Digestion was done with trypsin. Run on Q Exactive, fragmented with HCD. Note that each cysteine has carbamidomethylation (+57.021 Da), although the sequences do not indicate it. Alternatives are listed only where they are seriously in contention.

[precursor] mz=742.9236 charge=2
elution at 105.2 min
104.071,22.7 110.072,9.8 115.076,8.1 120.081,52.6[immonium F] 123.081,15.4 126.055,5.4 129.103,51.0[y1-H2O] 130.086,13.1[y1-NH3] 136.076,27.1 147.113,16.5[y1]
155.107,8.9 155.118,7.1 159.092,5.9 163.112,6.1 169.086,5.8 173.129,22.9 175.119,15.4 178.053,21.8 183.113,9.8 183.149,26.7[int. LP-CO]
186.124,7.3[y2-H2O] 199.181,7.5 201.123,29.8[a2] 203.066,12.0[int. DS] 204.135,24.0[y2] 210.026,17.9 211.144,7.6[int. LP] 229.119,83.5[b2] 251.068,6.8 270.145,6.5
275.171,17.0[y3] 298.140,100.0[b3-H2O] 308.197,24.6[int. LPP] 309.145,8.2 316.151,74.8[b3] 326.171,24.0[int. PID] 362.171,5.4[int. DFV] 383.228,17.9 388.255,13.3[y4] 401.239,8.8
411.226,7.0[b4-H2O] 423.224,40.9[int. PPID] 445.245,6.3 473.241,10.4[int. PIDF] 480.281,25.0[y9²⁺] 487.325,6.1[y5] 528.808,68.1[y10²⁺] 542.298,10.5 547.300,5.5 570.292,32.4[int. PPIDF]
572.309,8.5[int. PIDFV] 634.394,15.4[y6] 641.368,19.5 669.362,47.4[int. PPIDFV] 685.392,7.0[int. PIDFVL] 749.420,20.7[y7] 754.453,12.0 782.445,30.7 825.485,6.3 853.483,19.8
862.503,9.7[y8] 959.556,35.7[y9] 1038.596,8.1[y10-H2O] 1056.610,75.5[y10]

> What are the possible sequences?
IDSLPPIDFVLAGK, 0.99